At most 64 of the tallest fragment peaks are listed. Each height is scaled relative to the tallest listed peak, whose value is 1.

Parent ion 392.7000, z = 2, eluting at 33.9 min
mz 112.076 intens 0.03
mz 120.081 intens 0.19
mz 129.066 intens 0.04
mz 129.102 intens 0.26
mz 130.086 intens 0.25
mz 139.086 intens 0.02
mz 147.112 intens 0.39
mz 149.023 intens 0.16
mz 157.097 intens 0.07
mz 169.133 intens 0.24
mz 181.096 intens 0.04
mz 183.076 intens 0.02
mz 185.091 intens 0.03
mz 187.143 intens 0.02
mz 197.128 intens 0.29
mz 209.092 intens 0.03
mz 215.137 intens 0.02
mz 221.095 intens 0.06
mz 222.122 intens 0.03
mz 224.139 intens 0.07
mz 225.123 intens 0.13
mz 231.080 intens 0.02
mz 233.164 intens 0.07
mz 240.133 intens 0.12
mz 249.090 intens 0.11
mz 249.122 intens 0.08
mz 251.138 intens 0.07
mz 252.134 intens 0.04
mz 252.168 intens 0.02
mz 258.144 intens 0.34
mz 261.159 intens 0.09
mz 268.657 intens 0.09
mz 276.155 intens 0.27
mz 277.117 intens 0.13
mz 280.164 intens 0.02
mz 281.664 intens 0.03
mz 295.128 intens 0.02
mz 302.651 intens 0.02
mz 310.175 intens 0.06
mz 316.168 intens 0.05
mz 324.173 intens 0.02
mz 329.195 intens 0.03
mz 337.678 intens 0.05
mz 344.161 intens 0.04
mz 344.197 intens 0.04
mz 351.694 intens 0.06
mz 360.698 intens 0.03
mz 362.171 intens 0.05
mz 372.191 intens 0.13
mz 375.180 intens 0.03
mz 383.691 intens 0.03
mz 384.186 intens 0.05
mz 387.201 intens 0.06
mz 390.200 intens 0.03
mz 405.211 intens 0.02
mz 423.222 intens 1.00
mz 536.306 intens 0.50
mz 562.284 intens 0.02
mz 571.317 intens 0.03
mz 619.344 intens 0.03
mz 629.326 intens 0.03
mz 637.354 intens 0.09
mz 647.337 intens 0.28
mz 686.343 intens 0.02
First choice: M[Oxidation]TIFEK
How sure: 0.99
Modifications: oxidation on M1 | Theoretical neutral mass: 783.3837 Da | Error: +2.3 ppm | Protein: Beta-crystallin A3 (CRYBA1, P05813) | Residues: 126-131 | Protein's organism: Homo sapiens
Peaks accounted for:
mz 112.076 intens 0.03 "unknown"
mz 120.081 intens 0.19 "imm. F"
mz 129.066 intens 0.04 "unknown"
mz 129.102 intens 0.26 "y1-H2O"
mz 130.086 intens 0.25 "y1-NH3"
mz 139.086 intens 0.02 "unknown"
mz 147.112 intens 0.39 "y1"
mz 149.023 intens 0.16 "unknown"
mz 157.097 intens 0.07 "unknown"
mz 169.133 intens 0.24 "unknown"
mz 181.096 intens 0.04 "unknown"
mz 183.076 intens 0.02 "unknown"
mz 185.091 intens 0.03 "b2-CH4SO"
mz 187.143 intens 0.02 "int. TI-CO"
mz 197.128 intens 0.29 "int. TI-H2O"
mz 209.092 intens 0.03 "unknown"
mz 215.137 intens 0.02 "int. TI"
mz 221.095 intens 0.06 "a2"
mz 222.122 intens 0.03 "unknown"
mz 224.139 intens 0.07 "unknown"
mz 225.123 intens 0.13 "unknown"
mz 231.080 intens 0.02 "b2-H2O"
mz 233.164 intens 0.07 "int. IF-CO"
mz 240.133 intens 0.12 "unknown"
mz 249.090 intens 0.11 "b2"
mz 249.122 intens 0.08 "int. FE-CO"
mz 251.138 intens 0.07 "unknown"
mz 252.134 intens 0.04 "unknown"
mz 252.168 intens 0.02 "unknown"
mz 258.144 intens 0.34 "y2-H2O"
mz 261.159 intens 0.09 "int. IF"
mz 268.657 intens 0.09 "y4²⁺"
mz 276.155 intens 0.27 "y2"
mz 277.117 intens 0.13 "int. FE"
mz 280.164 intens 0.02 "unknown"
mz 281.664 intens 0.03 "unknown"
mz 295.128 intens 0.02 "unknown"
mz 302.651 intens 0.02 "unknown"
mz 310.175 intens 0.06 "y5-H2O²⁺"
mz 316.168 intens 0.05 "unknown"
mz 324.173 intens 0.02 "unknown"
mz 329.195 intens 0.03 "unknown"
mz 337.678 intens 0.05 "unknown"
mz 344.161 intens 0.04 "b3-H2O"
mz 344.197 intens 0.04 "unknown"
mz 351.694 intens 0.06 "unknown"
mz 360.698 intens 0.03 "prec-CH4SO²⁺"
mz 362.171 intens 0.05 "b3"
mz 372.191 intens 0.13 "int. IFE-H2O"
mz 375.180 intens 0.03 "unknown"
mz 383.691 intens 0.03 "prec-H2O²⁺"
mz 384.186 intens 0.05 "prec-NH3²⁺"
mz 387.201 intens 0.06 "unknown"
mz 390.200 intens 0.03 "int. IFE"
mz 405.211 intens 0.02 "y3-H2O"
mz 423.222 intens 1.00 "y3"
mz 536.306 intens 0.50 "y4"
mz 562.284 intens 0.02 "unknown"
mz 571.317 intens 0.03 "unknown"
mz 619.344 intens 0.03 "y5-H2O"
mz 629.326 intens 0.03 "unknown"
mz 637.354 intens 0.09 "y5"
mz 647.337 intens 0.28 "unknown"
mz 686.343 intens 0.02 "unknown"

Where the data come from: The origin of the sample is Homo sapiens. Protease: trypsin. The peptide ions were fragmented by HCD.